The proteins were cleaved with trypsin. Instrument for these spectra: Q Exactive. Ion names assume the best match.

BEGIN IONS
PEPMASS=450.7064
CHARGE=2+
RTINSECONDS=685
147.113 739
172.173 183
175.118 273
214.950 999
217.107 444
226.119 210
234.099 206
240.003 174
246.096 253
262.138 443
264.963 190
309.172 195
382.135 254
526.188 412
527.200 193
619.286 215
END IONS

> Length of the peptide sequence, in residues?
A total of 8 residues.

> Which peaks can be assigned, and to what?
m/z 147.113: y1
m/z 262.138: y2
m/z 619.286: y5
m/z 526.188: b5
m/z 382.135: internal HED

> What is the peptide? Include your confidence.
{"GSHEDIDK": "99%"}

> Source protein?
NADH-quinone oxidoreductase subunit F (nuoF, P9WIV7), residues 378 to 385.

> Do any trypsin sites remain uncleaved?
Missed sites: 0.